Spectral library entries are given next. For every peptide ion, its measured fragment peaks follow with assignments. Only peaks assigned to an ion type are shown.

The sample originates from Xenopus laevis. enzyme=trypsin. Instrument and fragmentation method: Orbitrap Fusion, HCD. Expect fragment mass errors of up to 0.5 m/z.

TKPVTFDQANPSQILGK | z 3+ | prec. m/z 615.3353
1171.58:7 <a11>; 988.41:10 <b9>; 927.38:9 <y9>; 917.40:13 <b8>;
857.46:14 <y8 13C>; 856.43:27 <y8>; 759.41:27 <y14^2>; 743.26:62 <y7 13C>;
742.38:99 <y7>; 645.38:24 <y6>; 428.82:11 <y8^2>; 426.18:30 <b4>;
412.24:18 <y4-18>; 371.56:40 <y7^2>; 317.15:28 <y3>; 230.13:31 <b2>;
212.01:14 <b2-18>; 204.10:30 <y2>; 129.01:100 <y1-18>
Estimated probability: 99%

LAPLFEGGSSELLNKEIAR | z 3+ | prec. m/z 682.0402
1374.65:7 <y13 13C>; 1373.58:12 <y13>; 1172.68:8 <y10>; 1085.65:9 <y9>;
930.68:26 <y17^2>; 921.43:34 <y17-18^2>; 882.21:30 <y16^2>; 843.50:27 <y7 or b16^2>;
825.56:100 <y15^2>; 752.03:43 <y14^2>; 730.27:31 <y6>; 687.52:56 <y13^2>;
659.23:13 <y12^2>; 620.93:51 <y17^3>; 598.31:7 <y5-18>; 587.05:11 <y10^2>;
488.18:17 <y4>; 185.07:35 <b2>; 175.21:16 <y1>; 157.15:31 <a2>
Estimated probability: 99%